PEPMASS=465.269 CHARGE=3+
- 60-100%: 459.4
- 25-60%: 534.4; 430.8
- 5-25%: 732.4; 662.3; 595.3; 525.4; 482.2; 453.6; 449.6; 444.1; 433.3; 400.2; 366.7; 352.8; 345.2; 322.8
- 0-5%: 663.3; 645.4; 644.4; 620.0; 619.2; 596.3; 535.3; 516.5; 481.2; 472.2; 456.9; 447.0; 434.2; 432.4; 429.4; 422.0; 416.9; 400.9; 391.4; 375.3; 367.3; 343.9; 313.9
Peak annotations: 433.3 y(2) +GK[+229.1629]; 534.4 y(3) +T; 662.3 y(4) +Q; 400.2 y(5)^2+ +H; 456.9 y(6)^2+ +L; 525.4 y(7)^2+ +H; 345.2 b(1) +[+229.1629]-D; 482.2 b(2) +H; 595.3 b(3) +L; 732.4 b(4) +H; 366.7 b(4)^2+; 430.8 b(5)^2+ +Q; 644.4 y(4)-H2O; 322.8 y(4)-H2O^2+; 459.4 precursor-H2O^3+; 434.2 y(2) M+1; 535.3 y(3) M+1; 596.3 b(3) M+1; 663.3 y(4) M+1
Sequence: [+229.1629]-DHLHQTGK[+229.1629] - 0.99
Modifications: a TMT 6/10/11-plex tag on the N-terminus and a TMT 6/10/11-plex tag on K8
Bonds covered: 6 of 7

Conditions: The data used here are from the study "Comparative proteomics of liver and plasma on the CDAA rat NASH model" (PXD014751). Taxon: Rattus norvegicus. The sample: strain: Han Wistar (RjHan:WI); time: 12 weeks on diet; diet: CDAA and CSAA animals mixed in one TMT plex. The peptides come from proteins digested with trypsin. The spectra come from Orbitrap Fusion Lumos, and fragmentation was by CID. Fragment m/z values are accurate only to about 0.5.